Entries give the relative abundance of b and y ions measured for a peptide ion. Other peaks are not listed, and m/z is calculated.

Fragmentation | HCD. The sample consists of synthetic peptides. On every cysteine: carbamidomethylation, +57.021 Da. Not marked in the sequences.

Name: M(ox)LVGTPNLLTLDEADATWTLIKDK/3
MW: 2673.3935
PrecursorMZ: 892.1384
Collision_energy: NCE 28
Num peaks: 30
147.11 28 y1
261.13 814 b2
360.20 999 b3
390.23 133 y3
417.22 46 b4
503.32 75 y4
518.26 168 b5
538.31 39 y9++
616.40 58 y5
717.45 43 y6
729.36 45 b7
809.92 52 y14++
842.44 68 b8
860.44 92 y15++
903.53 84 y7
916.99 44 y16++
973.53 68 y17++
1004.58 95 y8
1075.61 97 y9
1079.08 946 y19++
1129.60 136 y20++
1158.11 686 y21++
1190.64 111 y10
1207.64 460 y22++
1261.68 84 y11
1390.72 85 y12
1505.75 140 y13
1618.83 70 y14
1719.88 51 y15
1832.96 42 y16

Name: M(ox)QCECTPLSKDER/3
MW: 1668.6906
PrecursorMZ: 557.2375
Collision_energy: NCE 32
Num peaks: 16
175.12 423 y1
276.10 189 b2
304.16 908 y2
317.66 51 y5++
419.19 205 y3
422.73 587 y7++
436.13 98 b3
473.25 207 y8++
547.28 151 y4
553.27 319 y9++
617.79 232 y10++
634.32 758 y5
697.81 484 y11++
747.40 199 y6
844.45 999 y7
945.50 191 y8

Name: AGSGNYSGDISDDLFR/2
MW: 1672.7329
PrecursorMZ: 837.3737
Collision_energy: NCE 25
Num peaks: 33
129.07 15 b2
175.12 105 y1
216.10 40 b3
273.12 30 b4
322.19 110 y2
387.16 162 b5
435.27 112 y3
550.23 252 b6
550.30 115 y4
562.76 2 y10++
637.26 98 b7
644.30 45 y11++
665.33 110 y5
694.28 21 b8
701.32 29 y12++
729.83 45 y13++
752.36 558 y6
773.34 113 y14++
801.86 81 y15++
809.31 98 b9
865.44 231 y7
922.39 77 b10
980.47 130 y8
1009.42 15 b11
1037.49 551 y9
1124.52 999 y10
1239.48 22 b13
1287.59 272 y11
1352.56 11 b14
1401.63 54 y12
1458.65 22 y13
1499.63 10 b15
1545.68 4 y14

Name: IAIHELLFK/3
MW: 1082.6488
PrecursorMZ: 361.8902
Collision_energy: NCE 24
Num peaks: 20
147.11 134 y1
185.13 92 b2
218.14 9 b4++
282.66 6 b5++
294.18 122 y2
325.20 22 y5++
339.20 2 b6++
393.73 999 y6++
407.27 47 y3
435.27 8 b4
450.27 244 y7++
469.28 4 b8++
485.79 643 y8++
520.35 62 y4
564.31 88 b5
649.39 180 y5
677.40 96 b6
786.45 225 y6
790.48 7 b7
899.53 4 y7

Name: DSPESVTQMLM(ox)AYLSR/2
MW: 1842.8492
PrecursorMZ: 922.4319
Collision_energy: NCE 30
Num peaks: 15
175.12 104 y1
262.15 124 y2
375.24 384 y3
429.16 254 b4
516.19 77 b5
538.30 249 y4
609.34 284 y5
756.37 284 y6
821.40 548 y14++
869.45 503 y7
1000.50 670 y8
1128.55 477 y9
1229.60 999 y10
1328.67 213 y11
1415.70 382 y12